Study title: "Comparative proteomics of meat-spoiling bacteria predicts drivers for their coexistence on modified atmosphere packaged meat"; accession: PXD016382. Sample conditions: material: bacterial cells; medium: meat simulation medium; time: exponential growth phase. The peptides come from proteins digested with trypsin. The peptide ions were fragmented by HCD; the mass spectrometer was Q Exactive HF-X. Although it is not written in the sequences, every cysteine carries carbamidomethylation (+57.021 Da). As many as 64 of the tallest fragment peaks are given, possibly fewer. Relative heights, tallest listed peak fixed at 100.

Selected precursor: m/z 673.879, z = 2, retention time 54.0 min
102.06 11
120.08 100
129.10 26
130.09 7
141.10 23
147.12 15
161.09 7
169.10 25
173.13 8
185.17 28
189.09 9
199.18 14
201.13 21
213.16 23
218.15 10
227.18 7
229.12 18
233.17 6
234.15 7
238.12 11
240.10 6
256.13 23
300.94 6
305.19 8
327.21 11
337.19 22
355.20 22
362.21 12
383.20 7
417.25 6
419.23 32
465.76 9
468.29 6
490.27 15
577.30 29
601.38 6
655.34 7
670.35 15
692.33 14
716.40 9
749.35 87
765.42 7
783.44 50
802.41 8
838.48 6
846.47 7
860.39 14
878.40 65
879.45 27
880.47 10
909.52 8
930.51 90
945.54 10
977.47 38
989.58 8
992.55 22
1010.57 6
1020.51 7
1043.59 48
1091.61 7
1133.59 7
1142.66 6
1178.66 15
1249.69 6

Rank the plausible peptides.
PASVIYDALQAAK - 0.99

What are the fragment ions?
930.51: b(9); 129.10: y(1)-H2O; 169.10: b(2); 256.13: b(3); 141.10: a(2); 992.55: y(9); 337.19: b(4)-H2O; 355.20: b(4); 201.13: y(2)-NH3; 147.12: y(1); 1178.66: y(11); 327.21: a(4); 238.12: b(3)-H2O; 218.15: y(2); 716.40: y(7); 130.09: y(1)-NH3; 1249.69: y(12); 417.25: y(4); 468.29: b(5); 601.38: y(6)

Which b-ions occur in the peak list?
b2, b3, b4, b5 and b9.

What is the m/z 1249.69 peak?
m/z: 1249.69 | Ion: y(12) | Description: the last 12 residues (ASVIYDALQAAK), charge 1+